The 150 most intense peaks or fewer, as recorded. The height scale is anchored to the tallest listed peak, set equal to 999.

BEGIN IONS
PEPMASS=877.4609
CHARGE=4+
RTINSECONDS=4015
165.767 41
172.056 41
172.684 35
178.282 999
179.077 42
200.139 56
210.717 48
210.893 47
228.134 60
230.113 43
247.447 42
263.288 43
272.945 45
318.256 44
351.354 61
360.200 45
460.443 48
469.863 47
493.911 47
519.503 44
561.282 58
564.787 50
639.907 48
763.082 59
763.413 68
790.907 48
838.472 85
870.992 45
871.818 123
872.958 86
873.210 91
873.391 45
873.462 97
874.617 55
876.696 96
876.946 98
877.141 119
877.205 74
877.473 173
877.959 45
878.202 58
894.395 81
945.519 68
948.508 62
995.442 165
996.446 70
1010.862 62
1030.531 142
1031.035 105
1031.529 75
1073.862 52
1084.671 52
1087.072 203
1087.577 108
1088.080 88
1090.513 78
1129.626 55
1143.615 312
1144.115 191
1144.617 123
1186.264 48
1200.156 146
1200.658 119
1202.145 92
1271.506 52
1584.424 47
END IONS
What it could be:
#1 NIPQRIYPIGRLDYDTSGLLLLTNDGEFANK (60%)
Measured neutral mass: 3505.814 Da
Peaks accounted for: 894.40 -> y8 | 995.44 -> y9 | 228.13 -> b2 | 1030.53 -> b18(2+) | 1087.07 -> b19(2+) | 1143.62 -> b20(2+) | 1200.16 -> b21(2+) | 871.82 -> b23(3+) | 1090.51 -> y10-H2O | 200.14 -> a2 | 872.96 -> precursor-H2O(4+) | 873.21 -> precursor-NH3(4+) | 873.46 -> precursor-NH3(4+) 13C | 996.45 -> y9 13C | 1031.04 -> b18(2+) 13C | 1031.53 -> b18(2+) 13C2 | 1087.58 -> b19(2+) 13C | 1088.08 -> b19(2+) 13C2 | 1144.12 -> b20(2+) 13C | 1144.62 -> b20(2+) 13C2 | 1200.66 -> b21(2+) 13C

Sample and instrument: The sample analysed here came from Bacillus subtilis subsp. subtilis str. 168. The sample: strain: 168; material: cells, soluble proteome; treatment: in-cell crosslinking with DSSO; extract: crosslinked peptides enriched by cation exchange and size exclusion chromatography. The proteins underwent trypsin digestion. The mass spectrometer used for acquisition was Orbitrap Fusion Lumos.